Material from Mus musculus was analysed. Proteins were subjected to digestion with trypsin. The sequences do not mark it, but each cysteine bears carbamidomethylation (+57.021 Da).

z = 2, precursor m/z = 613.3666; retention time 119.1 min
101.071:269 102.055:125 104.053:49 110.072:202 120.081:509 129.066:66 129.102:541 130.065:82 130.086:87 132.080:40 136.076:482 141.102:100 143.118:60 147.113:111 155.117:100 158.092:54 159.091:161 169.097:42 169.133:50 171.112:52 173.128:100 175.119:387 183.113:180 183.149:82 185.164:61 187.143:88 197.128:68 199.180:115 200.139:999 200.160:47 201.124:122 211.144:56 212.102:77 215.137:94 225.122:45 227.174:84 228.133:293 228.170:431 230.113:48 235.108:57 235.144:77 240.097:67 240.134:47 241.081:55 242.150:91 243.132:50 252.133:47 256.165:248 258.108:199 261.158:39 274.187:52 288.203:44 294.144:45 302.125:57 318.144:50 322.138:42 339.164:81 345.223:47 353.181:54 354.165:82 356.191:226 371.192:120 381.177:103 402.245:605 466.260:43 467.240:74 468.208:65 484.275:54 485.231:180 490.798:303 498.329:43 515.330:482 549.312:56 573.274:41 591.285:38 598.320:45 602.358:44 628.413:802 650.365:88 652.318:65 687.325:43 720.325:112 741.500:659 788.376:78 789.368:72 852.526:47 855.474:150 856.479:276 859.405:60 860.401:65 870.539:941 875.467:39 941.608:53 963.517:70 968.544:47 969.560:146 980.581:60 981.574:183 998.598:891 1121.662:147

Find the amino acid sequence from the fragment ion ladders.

The precursor m/z of 613.3666 at charge 2+ translates to a neutral mass of 1224.719 Da.

y series from the C-terminal end, starting value H2O + H+ (19.018):
y1 175.119: +156.101 = R
y2 274.187: +99.068 = V
y3 345.223: +71.036 = A
y4 402.245: +57.022 = G
y5 515.330: +113.085 = L/I
y6 628.413: +113.083 = L/I
y7 741.500: +113.087 = L/I
y8 870.539: +129.039 = E
y9 998.598: +128.059 = Q
Last y -> MH+ (whole peptide): 227.13 = a gap that may be A + R, or L/I + N, or Q + V (this step gives no order)

We read the b series from the N-terminus, starting from a proton (1.007):
b2 228.133: +227.126 = a gap that may be A + R, or L/I + N, or Q + V (this step gives no order)
b3 356.191: +128.058 = Q
b4 485.231: +129.040 = E
b5 598.320: +113.089 = L/I

Result: <227.126>QELLLGAVR, incomplete where a mass is shown. Mass does not tell L from I, so L stands for either.

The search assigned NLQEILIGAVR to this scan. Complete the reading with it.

NL accounts for the 227.126 gap (calc. 227.127).
Whole peptide: calculated 1224.719 Da, measured 1224.719.

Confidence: 99%
Identified fragments:
101.071: immonium Q
102.055: immonium E
129.066: int(GA)
143.118: int(IG-CO)
158.092: y1-NH3
171.112: int(IG)
175.119: y1
199.180: int(IL-CO)
200.139: a2
215.137: int(EI-CO)
225.122: int(EI-H2O)
227.174: int(IL)
228.133: b2
230.113: int(QE-CO)
240.097: int(QE-H2O)
242.150: int(LQ)
243.132: int(EI)
258.108: int(QE)
274.187: y2
339.164: b3-NH3
345.223: y3
353.181: int(LQE-H2O)
356.191: b3
371.192: int(LQE)
402.245: y4
468.208: b4-NH3
484.275: int(LQEI)
485.231: b4
490.798: y9-H2O++
515.330: y5
598.320: b5
628.413: y6
741.500: y7
852.526: y8-H2O
870.539: y8
980.581: y9-H2O
981.574: y9-NH3
998.598: y9